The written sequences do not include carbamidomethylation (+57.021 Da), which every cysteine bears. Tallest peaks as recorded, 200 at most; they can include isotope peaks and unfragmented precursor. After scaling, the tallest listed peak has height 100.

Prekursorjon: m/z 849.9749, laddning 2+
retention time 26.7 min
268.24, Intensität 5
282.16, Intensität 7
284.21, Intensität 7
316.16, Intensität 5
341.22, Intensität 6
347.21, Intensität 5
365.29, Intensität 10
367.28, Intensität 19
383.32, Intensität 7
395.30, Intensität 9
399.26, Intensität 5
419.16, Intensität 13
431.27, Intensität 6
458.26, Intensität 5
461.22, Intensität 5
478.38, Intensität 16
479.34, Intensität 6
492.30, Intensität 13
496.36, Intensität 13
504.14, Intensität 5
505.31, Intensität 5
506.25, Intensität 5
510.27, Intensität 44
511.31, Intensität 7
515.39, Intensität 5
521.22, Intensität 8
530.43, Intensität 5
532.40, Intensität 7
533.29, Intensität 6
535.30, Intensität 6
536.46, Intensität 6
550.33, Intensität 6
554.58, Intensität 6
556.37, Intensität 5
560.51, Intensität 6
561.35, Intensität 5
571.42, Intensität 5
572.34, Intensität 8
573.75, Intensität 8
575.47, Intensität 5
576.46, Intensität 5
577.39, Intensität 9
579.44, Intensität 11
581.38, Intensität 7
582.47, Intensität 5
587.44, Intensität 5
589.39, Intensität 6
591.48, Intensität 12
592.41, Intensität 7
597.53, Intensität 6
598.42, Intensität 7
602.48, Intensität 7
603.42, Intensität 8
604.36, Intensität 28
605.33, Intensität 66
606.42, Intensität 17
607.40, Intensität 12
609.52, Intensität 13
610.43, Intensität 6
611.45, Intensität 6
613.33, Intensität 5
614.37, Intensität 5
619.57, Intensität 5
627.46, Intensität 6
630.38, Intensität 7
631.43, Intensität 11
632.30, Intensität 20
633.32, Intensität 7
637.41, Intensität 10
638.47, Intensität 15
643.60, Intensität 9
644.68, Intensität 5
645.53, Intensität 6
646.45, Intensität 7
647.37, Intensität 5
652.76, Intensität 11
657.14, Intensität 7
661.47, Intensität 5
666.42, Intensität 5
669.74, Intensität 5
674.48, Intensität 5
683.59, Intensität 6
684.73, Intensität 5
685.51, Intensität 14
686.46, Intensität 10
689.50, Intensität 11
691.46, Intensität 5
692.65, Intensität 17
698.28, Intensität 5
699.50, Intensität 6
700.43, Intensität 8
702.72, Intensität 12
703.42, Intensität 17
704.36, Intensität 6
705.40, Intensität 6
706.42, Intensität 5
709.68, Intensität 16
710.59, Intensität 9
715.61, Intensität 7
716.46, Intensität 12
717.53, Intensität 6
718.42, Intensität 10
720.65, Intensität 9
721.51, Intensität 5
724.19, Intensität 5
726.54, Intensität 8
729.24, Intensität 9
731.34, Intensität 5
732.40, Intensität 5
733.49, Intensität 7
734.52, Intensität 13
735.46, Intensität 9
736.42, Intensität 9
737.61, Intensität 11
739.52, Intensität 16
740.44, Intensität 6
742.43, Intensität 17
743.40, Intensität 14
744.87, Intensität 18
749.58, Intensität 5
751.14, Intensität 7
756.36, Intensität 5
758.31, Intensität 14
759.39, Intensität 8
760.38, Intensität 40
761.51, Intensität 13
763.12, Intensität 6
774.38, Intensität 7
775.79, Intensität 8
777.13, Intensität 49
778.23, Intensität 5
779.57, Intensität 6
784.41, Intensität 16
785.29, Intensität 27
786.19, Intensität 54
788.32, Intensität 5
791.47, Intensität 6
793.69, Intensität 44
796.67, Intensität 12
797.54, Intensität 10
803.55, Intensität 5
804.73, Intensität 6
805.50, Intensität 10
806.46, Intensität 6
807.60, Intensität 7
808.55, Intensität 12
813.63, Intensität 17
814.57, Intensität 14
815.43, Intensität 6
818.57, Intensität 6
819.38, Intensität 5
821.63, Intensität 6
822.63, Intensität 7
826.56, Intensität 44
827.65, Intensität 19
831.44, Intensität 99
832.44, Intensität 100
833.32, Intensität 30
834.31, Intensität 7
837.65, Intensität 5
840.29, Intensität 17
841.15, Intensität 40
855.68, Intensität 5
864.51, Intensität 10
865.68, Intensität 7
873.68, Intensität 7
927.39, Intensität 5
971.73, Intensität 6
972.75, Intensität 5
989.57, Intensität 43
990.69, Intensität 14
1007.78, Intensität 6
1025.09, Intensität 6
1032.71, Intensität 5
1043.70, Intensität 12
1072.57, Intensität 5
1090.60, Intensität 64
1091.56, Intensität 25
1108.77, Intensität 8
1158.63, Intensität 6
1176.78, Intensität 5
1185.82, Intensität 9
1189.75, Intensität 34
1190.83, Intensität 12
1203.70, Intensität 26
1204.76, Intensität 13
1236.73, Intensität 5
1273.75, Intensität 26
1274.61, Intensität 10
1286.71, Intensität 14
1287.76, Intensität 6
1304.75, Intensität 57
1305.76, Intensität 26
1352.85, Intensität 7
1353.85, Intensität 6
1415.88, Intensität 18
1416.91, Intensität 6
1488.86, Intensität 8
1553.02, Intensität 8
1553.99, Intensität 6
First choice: LPAITLTYSTKPEHK, probability 0.99
Modifications: none | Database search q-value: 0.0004 | Protein match: Dipeptide-binding protein DppE (dppE, P26906) | Protein's organism: Bacillus subtilis | Precursor neutral mass: 1697.935 Da
Explained peaks: 282.16 (b3); 284.21 (y2); 367.28 (a4); 395.30 (b4); 478.38 (b5-H2O); 479.34 (b5-H2O 13C); 492.30 (y4-H2O); 496.36 (b5); 510.27 (y4); 511.31 (y4 13C); 591.48 (b6-H2O); 609.52 (b6); 610.43 (b6 13C); 638.47 (y5); 709.68 (y12 2+); 739.52 (y6); 740.44 (y6 13C); 777.13 (b14 2+); 793.69 (y14 2+); 826.56 (y7); 827.65 (y7 13C); 841.15 (precursor-H2O 2+); 989.57 (y8); 990.69 (y8 13C); 1043.70 (b10-H2O); 1072.57 (y9-H2O); 1090.60 (y9); 1091.56 (y9 13C); 1189.75 (b11); 1190.83 (b11 13C); 1203.70 (y10); 1204.76 (y10 13C); 1286.71 (b12 or y11-H2O); 1304.75 (y11); 1305.76 (y11 13C); 1415.88 (b13); 1416.91 (b13 13C); 1488.86 (y13); 1553.02 (b14); 1553.99 (b14 13C)

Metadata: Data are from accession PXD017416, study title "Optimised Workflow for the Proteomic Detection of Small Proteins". The sample under study is from Bacillus subtilis subsp. subtilis str. 168. Recorded for this sample: strain: 168 trp+; material: cells (intracellular proteins); extract: Lys-C digest; method: LTQ Orbitrap Elite, CID. Fragmented using CID. Low-resolution MS/MS; allow 0.5 m/z on fragment masses.